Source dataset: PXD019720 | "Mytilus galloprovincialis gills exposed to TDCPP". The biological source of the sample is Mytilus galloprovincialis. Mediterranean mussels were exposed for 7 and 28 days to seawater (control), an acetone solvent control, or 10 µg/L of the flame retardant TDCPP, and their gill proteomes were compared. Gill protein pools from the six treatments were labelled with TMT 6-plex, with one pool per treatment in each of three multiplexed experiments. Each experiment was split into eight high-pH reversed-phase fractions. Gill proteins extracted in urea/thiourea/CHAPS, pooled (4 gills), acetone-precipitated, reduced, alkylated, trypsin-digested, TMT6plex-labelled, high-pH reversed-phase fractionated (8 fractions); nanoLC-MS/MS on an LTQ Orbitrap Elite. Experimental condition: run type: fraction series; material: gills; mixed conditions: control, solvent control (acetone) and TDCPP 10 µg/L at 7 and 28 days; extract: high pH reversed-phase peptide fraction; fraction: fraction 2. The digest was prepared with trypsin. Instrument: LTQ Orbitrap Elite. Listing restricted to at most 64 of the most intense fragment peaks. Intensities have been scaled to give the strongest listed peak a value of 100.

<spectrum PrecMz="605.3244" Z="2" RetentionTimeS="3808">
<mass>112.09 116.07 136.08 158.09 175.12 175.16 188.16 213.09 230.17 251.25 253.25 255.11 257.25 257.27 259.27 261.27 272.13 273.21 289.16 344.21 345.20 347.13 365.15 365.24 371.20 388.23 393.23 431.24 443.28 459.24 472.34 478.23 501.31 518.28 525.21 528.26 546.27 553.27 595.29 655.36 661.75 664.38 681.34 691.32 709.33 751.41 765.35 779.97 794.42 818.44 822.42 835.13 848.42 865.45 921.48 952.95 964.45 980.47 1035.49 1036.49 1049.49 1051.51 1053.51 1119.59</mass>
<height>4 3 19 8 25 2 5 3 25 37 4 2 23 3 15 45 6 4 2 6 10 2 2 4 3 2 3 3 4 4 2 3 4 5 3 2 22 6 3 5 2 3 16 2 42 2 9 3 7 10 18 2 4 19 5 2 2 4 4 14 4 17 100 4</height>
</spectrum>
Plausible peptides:
1. (tmt)-DNSYIVNR	99%
Mass error: -0.8 ppm | Backbone bonds with an ion: 7 of 7 | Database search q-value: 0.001 | Protein match: Uncharacterized protein (MGAL_10B011962, A0A8B6DBQ6) | Species: Mytilus galloprovincialis | Observed mass: 1208.634 Da
Interpreted peaks: 709.33 -> b(4) | 175.12 -> y(1) | 230.17 -> intact tag | 546.27 -> b(3) | 865.45 -> y(7) | 136.08 -> imm. Y | 822.42 -> b(5) | 681.34 -> a(4) | 345.20 -> b(1) | 158.09 -> y(1)-NH3 | 794.42 -> a(5) | 272.13 -> y(2)-NH3 | 518.28 -> a(3) | 921.48 -> b(6) | 501.31 -> y(4) | 459.24 -> b(2) | 112.09 -> imm. R-NH3 | 848.42 -> y(7)-NH3 | 478.23 -> internal NSYI | 431.24 -> a(2) | 371.20 -> y(3)-NH3 | 664.38 -> y(5) | 528.26 -> b(3)-H2O | 691.32 -> b(4)-H2O | 751.41 -> y(6) | 365.15 -> internal NSY | 289.16 -> y(2) | 347.13 -> internal NSY-H2O | 388.23 -> y(3)